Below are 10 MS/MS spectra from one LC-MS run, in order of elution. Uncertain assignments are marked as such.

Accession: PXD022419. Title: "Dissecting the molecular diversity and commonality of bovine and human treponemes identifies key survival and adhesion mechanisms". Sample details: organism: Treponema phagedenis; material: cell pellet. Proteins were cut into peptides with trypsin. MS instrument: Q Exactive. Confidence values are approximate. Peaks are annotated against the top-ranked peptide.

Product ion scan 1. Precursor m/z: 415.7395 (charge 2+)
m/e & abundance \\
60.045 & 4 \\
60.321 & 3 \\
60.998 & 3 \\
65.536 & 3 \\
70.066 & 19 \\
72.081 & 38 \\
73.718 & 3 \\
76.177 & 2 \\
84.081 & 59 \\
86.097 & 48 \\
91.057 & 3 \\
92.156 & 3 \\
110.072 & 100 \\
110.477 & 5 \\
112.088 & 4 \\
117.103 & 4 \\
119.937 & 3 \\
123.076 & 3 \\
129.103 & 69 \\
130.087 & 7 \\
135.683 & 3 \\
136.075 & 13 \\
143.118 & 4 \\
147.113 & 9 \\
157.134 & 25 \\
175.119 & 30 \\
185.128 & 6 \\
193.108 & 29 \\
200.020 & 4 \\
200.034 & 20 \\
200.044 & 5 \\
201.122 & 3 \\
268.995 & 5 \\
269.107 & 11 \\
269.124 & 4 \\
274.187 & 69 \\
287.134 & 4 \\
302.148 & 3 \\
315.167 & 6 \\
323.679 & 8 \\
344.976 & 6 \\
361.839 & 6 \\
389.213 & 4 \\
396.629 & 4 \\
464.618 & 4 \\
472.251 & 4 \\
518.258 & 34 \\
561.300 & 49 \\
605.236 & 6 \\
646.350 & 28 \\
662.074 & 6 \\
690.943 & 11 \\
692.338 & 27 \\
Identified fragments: 175.12: y1, 274.19: y2, 389.21: y3, 518.26: y4, 646.35: y5, 323.68: y5^2, 185.13: b2, 315.17: y5-17^2, 157.13: a2, 72.08: immonium V, 84.08: immonium K-17, 86.10: immonium L/I, 112.09: immonium R-17
Ranked matches: {"ALKEDVR": "75%"}
Neutral mass: 829.464 Da

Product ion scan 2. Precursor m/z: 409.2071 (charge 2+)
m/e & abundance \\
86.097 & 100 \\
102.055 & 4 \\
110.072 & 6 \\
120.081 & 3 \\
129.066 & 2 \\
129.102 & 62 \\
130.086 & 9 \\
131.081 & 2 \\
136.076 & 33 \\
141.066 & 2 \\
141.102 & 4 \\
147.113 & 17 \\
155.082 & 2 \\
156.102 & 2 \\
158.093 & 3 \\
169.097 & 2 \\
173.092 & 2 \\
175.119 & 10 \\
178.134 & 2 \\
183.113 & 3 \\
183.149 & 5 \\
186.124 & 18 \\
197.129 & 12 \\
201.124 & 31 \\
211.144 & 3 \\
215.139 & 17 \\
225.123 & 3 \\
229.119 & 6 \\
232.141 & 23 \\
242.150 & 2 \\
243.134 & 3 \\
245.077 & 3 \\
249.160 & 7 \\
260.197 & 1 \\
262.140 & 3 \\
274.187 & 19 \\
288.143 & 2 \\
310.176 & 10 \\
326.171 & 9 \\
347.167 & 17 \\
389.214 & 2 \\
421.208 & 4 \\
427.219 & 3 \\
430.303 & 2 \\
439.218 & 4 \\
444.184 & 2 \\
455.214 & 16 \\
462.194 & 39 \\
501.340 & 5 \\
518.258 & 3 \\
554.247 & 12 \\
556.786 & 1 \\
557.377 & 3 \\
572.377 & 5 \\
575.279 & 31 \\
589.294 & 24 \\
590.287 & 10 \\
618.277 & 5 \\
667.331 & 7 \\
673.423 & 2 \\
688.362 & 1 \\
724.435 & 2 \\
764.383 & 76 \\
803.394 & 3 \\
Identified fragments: 175.12: y1, 232.14: y2, 347.17: y3, 462.19: y4, 575.28: y5, 288.14: y5^2, 688.36: y6, 243.13: b2, 158.09: y1-17, 444.18: y4-18, 225.12: b2-18, 102.06: a1, 215.14: a2, 86.10: immonium L/I
Ranked matches: {"ELLDDGR": "95%"}
PTMs: none
Neutral mass: 816.400 Da
Apparently also in the isolation window: IYGKPIDEYK/3 at m/z 409.22, with 147.11: y1, 310.18: y2, 439.22: y3, 554.25: y4, 667.33: y5, 764.38: y6

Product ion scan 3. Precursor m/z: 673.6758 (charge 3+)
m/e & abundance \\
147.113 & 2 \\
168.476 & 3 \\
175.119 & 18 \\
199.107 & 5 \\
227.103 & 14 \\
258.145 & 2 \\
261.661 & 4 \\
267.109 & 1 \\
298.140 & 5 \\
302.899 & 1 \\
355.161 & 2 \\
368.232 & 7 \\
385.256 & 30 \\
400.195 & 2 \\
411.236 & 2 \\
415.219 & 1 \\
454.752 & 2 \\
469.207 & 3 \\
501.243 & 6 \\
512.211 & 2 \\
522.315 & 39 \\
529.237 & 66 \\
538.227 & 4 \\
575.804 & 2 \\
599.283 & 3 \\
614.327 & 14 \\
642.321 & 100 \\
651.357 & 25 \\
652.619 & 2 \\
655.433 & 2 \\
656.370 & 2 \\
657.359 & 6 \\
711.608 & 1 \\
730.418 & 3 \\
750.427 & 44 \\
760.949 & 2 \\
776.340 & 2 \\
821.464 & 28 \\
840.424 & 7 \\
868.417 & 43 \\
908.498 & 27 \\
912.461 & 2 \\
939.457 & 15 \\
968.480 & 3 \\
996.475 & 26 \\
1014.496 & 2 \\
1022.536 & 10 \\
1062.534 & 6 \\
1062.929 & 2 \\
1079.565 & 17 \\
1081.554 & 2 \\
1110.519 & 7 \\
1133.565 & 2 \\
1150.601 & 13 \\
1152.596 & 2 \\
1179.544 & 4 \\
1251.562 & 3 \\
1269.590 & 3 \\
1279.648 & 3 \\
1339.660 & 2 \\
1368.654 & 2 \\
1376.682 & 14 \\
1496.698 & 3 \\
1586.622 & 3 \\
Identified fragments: no ion series assigned
Ranked matches: unassigned
Neutral mass: 2018.006 Da
Some peaks fit a peptide that may have been co-isolated: RENEIPEAGNSAVEHPIR/3 at m/z 673.34, with 175.12: y1, 385.26: y3, 400.20: b3, 522.32: y4, 529.24: b4, 642.32: b5, 651.36: y5, 750.43: y6, 821.46: y7, 868.42: b7, 908.50: y8, 939.46: b8, 996.48: b9, 1022.54: y9, 1079.57: y10, 1110.52: b10, 1150.60: y11, 1496.70: b14

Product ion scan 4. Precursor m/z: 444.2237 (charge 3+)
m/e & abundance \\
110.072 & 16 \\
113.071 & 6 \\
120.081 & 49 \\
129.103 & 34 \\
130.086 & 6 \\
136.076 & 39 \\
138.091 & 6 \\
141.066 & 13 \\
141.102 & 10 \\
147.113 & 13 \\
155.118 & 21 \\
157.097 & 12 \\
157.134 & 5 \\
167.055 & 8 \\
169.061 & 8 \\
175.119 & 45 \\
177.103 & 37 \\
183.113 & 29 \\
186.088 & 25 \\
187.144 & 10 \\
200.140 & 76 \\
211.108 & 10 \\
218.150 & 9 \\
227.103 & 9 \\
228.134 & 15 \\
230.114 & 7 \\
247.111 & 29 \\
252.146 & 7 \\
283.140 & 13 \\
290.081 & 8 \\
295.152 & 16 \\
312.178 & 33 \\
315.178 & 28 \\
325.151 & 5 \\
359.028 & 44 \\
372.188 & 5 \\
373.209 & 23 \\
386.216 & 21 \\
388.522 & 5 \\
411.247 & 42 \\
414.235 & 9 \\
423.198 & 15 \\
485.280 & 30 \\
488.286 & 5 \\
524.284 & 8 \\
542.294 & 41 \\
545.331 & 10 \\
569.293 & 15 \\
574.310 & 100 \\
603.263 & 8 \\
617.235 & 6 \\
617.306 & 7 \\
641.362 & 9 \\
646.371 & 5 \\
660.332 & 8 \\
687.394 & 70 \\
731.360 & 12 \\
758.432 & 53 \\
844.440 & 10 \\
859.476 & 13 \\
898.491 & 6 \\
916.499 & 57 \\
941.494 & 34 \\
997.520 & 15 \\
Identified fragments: 147.11: y1, 373.21: y3, 603.26: y5, 731.36: y6, 844.44: y7, 941.49: y8, 129.10: y1-18, 130.09: y1-17, 177.10: a2, 120.08: immonium F
Ranked matches: {"GFANPLKDDPEK": "85%"}
PTMs: none
Neutral mass: 1329.649 Da

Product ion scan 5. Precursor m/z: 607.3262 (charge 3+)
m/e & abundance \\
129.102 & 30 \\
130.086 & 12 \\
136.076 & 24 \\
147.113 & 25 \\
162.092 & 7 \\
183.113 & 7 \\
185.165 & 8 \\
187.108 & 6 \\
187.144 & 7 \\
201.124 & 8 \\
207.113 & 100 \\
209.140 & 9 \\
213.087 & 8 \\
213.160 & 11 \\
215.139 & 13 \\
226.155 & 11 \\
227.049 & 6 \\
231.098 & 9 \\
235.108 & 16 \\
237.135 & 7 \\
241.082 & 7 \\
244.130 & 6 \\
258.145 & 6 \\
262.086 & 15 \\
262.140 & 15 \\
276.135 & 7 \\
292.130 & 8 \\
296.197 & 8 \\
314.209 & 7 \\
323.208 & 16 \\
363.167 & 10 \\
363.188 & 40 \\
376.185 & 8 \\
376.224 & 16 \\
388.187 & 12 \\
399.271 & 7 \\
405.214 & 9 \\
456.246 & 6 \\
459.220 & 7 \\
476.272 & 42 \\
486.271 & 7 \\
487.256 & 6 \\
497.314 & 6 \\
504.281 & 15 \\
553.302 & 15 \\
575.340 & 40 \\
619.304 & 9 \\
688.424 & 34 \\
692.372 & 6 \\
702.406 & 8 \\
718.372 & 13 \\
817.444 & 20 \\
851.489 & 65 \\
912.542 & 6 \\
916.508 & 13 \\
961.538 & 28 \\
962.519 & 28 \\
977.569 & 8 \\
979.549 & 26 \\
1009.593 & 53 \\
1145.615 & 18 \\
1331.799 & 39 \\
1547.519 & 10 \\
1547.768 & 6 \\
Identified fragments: 147.11: y1, 262.14: y2, 376.19: y3, 504.28: y4, 619.30: y5, 718.37: y6, 817.44: y7, 916.51: y8, 1145.62: y10, 262.09: b2, 129.10: y1-18, 130.09: y1-17, 244.13: y2-18, 486.27: y4-18, 487.26: y4-17
Ranked matches: {"TC(+57.02)VTLVTQVVVDKNDK at M+1": "90%"}
PTMs: carbamidomethylation on C2
Neutral mass: 1818.957 Da (M+1 peak)
Apparently also in the isolation window: SFQYIVITDK/2 at m/z 607.33, with 235.11: b2, 363.17: b3, 363.19: y3, 476.27: y4, 575.34: y5, 688.42: y6, 851.49: y7, 979.55: y8

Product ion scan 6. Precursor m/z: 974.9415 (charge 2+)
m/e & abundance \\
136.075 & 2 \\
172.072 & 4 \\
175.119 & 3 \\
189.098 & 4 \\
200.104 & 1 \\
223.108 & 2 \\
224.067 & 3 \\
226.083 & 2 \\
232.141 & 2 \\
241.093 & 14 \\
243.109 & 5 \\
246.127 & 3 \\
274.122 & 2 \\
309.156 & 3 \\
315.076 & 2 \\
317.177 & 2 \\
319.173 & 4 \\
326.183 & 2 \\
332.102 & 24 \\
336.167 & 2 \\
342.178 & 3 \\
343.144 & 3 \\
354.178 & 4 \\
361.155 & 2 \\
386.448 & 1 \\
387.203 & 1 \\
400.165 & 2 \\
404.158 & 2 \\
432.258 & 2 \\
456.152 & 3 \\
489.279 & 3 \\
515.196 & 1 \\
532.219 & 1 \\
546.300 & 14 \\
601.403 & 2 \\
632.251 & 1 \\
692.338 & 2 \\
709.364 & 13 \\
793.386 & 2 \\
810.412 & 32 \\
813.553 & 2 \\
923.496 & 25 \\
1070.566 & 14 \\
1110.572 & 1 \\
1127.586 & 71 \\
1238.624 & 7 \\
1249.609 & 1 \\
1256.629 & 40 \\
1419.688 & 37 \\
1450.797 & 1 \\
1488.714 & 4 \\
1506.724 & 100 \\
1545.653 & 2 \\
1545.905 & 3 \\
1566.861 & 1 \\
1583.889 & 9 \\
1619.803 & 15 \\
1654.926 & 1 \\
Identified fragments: no ion series assigned
Ranked matches: no reliable match
Neutral mass: 1947.868 Da

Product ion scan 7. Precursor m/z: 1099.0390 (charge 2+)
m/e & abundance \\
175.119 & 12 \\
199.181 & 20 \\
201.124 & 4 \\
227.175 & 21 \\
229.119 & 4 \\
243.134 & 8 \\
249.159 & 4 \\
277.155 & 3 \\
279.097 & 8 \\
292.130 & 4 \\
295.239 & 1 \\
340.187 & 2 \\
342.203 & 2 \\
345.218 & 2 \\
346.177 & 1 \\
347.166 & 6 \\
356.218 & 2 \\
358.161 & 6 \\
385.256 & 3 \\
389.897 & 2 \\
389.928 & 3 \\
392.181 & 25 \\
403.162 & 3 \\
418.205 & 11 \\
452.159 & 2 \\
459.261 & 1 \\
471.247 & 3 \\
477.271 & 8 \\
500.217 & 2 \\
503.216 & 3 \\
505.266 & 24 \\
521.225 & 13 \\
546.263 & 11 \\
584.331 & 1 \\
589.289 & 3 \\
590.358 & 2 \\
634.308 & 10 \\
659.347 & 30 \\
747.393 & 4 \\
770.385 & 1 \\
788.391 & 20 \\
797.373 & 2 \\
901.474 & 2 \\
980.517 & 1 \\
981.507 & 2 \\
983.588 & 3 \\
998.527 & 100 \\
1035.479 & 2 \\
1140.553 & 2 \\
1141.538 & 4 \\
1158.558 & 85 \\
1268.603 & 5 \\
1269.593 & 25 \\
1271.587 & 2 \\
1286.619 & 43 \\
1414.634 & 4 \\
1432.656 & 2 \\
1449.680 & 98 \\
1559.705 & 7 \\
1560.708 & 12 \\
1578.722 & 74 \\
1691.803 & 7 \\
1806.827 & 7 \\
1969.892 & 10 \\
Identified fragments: no ion series assigned
Ranked matches: no reliable match
Neutral mass: 2196.063 Da
Some peaks fit a peptide that may have been co-isolated: ILYDIEYQC(+57.02)PIELQAGDR/2 at m/z 1098.54, with 175.12: y1, 227.18: b2, 347.17: y3, 418.21: y4, 505.27: b4, 546.26: y5, 659.35: y6, 747.39: b6, 788.39: y7, 901.47: y8, 998.53: y9, 1158.56: y10, 1286.62: y11, 1449.68: y12, 1578.72: y13, 1691.80: y14, 1806.83: y15, 1969.89: y16

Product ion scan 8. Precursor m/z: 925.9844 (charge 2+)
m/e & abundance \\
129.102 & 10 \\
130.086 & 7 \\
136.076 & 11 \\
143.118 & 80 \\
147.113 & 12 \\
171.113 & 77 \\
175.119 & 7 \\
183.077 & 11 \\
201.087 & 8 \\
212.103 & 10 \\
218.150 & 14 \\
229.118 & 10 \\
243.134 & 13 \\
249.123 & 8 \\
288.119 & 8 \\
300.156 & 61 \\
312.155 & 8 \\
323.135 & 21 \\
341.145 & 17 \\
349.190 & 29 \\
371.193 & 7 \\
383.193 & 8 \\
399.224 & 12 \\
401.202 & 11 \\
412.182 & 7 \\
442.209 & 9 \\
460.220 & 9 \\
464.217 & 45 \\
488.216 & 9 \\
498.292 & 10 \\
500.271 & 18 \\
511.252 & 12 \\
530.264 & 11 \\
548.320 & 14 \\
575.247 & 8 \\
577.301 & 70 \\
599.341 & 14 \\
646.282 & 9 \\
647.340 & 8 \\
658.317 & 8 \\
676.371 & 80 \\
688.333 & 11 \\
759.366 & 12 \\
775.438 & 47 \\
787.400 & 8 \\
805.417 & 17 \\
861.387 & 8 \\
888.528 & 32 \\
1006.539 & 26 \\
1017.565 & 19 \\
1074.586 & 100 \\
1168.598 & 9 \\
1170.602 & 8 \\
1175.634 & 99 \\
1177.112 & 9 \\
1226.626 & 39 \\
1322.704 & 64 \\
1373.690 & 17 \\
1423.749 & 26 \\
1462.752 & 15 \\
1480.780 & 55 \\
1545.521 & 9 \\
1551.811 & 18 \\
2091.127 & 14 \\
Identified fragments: no ion series assigned
Ranked matches: not identified
Neutral mass: 1849.954 Da

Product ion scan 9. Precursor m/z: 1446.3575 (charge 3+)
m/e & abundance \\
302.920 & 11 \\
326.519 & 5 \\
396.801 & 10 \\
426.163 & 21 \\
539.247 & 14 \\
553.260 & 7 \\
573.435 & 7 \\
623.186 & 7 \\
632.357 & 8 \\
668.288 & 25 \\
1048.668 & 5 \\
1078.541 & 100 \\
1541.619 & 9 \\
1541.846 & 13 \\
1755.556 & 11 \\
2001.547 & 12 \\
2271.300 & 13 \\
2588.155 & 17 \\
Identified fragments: no ion series assigned
Ranked matches: no peptide assigned
Neutral mass: 4336.051 Da

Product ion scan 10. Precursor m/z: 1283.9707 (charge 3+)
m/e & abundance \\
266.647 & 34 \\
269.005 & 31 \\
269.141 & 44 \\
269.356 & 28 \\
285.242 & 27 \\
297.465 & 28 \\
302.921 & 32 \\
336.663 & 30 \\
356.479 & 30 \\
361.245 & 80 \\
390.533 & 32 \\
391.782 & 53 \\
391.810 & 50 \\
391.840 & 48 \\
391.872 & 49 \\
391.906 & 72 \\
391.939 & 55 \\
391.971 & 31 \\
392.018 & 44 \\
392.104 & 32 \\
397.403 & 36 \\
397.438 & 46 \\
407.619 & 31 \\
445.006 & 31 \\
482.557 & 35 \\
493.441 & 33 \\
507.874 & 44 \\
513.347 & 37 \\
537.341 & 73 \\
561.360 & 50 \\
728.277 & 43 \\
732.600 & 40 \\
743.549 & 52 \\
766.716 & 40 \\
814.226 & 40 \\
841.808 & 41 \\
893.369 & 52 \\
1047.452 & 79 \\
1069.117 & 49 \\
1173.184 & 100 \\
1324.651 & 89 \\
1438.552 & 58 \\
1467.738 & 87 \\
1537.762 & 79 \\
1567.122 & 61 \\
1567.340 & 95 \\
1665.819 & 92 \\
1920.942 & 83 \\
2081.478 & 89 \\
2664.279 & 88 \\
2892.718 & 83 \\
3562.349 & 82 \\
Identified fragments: no ion series assigned
Ranked matches: none found
Neutral mass: 3848.890 Da